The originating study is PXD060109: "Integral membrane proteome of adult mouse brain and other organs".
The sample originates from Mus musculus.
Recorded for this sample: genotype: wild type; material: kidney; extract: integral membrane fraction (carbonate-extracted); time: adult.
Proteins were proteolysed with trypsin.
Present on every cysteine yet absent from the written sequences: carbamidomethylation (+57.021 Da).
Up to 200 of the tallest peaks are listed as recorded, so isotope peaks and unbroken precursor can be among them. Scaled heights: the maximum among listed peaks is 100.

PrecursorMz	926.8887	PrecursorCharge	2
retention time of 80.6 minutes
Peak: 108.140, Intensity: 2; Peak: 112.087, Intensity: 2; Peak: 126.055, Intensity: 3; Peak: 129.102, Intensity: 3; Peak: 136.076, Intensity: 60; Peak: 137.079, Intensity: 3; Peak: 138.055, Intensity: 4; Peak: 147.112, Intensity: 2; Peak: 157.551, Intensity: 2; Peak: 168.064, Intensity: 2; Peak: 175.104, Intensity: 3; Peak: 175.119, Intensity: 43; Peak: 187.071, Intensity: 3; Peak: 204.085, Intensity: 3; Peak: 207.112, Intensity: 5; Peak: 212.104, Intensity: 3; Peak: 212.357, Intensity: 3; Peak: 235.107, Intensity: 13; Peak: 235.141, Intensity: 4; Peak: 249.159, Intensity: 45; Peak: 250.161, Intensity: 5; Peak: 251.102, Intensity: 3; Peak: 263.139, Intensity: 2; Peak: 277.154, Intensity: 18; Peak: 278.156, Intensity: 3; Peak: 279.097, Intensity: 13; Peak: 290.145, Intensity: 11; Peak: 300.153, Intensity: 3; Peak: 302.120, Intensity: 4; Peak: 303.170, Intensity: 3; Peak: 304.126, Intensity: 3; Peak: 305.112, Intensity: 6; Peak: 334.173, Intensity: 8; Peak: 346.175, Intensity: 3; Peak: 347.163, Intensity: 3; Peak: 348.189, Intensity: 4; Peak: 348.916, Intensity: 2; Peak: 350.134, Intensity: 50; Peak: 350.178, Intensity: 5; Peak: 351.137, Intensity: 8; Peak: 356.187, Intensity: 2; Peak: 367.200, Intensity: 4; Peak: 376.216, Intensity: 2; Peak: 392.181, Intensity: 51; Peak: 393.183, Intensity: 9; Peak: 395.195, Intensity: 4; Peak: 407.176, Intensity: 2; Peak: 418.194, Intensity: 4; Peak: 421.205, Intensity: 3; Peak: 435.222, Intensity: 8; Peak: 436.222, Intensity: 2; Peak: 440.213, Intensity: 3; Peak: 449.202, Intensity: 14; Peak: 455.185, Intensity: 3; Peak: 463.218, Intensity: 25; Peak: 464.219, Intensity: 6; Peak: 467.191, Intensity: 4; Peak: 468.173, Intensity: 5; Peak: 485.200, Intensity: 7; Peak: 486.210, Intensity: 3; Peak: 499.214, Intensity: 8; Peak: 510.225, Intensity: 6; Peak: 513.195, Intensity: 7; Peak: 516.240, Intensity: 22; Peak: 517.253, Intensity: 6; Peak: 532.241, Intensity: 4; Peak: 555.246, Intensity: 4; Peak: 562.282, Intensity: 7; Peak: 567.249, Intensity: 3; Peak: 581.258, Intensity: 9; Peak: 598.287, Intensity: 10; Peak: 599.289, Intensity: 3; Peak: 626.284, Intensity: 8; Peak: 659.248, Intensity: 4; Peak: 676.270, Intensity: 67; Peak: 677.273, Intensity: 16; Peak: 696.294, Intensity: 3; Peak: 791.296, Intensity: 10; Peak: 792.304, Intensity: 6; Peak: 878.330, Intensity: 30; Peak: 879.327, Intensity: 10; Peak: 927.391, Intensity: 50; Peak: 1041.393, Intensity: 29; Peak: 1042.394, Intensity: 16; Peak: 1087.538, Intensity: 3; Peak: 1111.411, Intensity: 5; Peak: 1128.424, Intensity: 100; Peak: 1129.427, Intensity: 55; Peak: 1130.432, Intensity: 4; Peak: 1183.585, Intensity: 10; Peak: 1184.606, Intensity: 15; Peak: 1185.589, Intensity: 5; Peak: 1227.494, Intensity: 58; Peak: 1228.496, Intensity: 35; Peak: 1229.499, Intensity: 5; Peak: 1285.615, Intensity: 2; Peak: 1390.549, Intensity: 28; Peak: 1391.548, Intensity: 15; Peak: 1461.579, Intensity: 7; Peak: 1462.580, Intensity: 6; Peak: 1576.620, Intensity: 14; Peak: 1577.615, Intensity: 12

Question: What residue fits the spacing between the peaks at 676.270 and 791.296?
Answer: The two peaks differ by 115.026; this matches aspartate (D), residue mass 115.027.

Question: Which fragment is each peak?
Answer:
- y1 +R, 175.119
- y2 +D, 290.145
- y4 +PE, 516.240
- y5 +C, 676.270
- y6 +D, 791.296
- y7 +S, 878.330
- y8 +Y, 1041.393
- y9 +S, 1128.424
- y10 +V, 1227.494
- y11 +Y, 1390.549
- y13 +DA, 1576.620
- b2 +LY, 277.154
- b3 +D, 392.181
- b4 +A, 463.218
- b5 +Y, 626.284
- y4-17, 499.214
- y5-17, 659.248
- a2, 249.159
- a4, 435.222
- a5, 598.287
- internal-DA, 187.071
- internal-AY-28, 207.112
- internal-AY, 235.107
- internal-YV-28, 235.141
- internal-SY, 251.102
- internal-YV, 263.139
- internal-YD, 279.097
- internal-AYV, 334.173
- internal-YDA, 350.134
- internal-AYVS, 421.205
- internal-DAYV, 449.202
- internal-YDAY, 513.195
- immonium R-17, 112.087
- immonium Y, 136.076
- immonium Y 13C, 137.079
- a2 13C, 250.161
- b2 13C, 278.156
- internal-YDA 13C, 351.137
- b3 13C, 393.183
- a4 13C, 436.222
- b4 13C, 464.219
- a5 13C, 599.289
- y5 13C, 677.273
- y6 13C, 792.304
- y7 13C, 879.327
- y8 13C, 1042.394
- y9 13C, 1129.427
- y9 13C2, 1130.432
- y10 13C, 1228.496
- y10 13C2, 1229.499
- y11 13C, 1391.548
- y13 13C, 1577.615

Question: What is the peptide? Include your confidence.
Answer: LYDAYVSYSDCPEDR
Conf.: confident
Competing matches: none

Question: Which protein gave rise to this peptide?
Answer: Single Ig IL-1-related receptor (Sigirr, Q9JLZ8), residues 163 to 177.

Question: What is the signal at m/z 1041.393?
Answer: The signal at m/z 1041.393 is annotated y8: the last 8 residues (YSDCPEDR), charge 1+.